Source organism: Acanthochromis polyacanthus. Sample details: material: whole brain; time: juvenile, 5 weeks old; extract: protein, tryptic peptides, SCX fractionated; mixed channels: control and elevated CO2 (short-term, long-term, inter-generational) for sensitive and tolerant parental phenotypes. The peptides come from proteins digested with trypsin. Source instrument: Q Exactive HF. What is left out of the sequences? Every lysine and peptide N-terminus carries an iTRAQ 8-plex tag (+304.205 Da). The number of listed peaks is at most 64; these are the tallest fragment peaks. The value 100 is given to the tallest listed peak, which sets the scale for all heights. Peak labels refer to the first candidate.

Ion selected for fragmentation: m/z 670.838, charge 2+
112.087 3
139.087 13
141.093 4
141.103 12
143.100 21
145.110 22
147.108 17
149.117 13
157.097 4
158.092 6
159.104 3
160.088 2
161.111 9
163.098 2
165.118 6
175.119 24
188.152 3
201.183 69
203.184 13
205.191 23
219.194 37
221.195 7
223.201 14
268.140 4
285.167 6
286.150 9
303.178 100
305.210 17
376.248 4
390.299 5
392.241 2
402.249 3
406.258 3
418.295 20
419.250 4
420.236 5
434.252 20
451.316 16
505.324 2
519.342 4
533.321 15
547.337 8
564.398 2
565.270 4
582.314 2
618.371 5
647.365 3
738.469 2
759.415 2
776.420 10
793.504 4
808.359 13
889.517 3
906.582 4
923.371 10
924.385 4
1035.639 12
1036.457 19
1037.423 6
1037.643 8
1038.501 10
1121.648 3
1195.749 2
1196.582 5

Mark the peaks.
y1: 175.119
y2: 303.178
y4: 565.270
y6: 808.359
y7: 923.371
b1: 418.295
b2: 533.321
b3: 647.365
b6: 1038.501
y1-NH3: 158.092
y2-H2O: 285.167
y2-NH3: 286.150
a1: 390.299
a2: 505.324
imm R-NH3: 112.087
cleaved tag: 305.210

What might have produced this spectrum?
IDNEFDQR [near certain, 99%]

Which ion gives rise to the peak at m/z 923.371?
The ion observed at m/z 923.371 is y7. It represents the last 7 residues (DNEFDQR), charge 1+.